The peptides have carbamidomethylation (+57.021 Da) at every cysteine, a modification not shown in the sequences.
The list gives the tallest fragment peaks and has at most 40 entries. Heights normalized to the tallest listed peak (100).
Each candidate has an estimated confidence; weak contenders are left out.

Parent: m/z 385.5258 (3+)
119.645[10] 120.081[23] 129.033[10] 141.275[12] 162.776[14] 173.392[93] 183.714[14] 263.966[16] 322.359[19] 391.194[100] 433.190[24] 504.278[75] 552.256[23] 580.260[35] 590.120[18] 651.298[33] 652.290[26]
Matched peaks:
mz,ion
120.081,imm F
391.194,y3
433.190,b3
504.278,y4
580.260,b4
651.298,b5
Putative IDs:
* M(ox)REFALSER (prob. 99%)
Elemental formula: C48H79N15O16S | Calculated mass: 1153.5550 Da | Precursor mass error: +0.5 ppm | Intensity explained: 53% | Protein match: Bifunctional protein PaaZ (paaZ2, A0A0D8FV67) | Measured neutral mass: 1153.556 Da | Residues whose order the peaks leave open: M1-E3, S7-R9

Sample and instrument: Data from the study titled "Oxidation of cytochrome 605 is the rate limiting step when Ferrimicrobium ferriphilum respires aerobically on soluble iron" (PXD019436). The sample originates from Ferrimicrobium acidiphilum DSM 19497. Sample conditions: run type: fraction series; strain: DSM 19497; material: cells; fraction: basic reverse phase fraction 07. The peptides result from digestion with trypsin. Fragmentation: HCD; instrument: Orbitrap Fusion.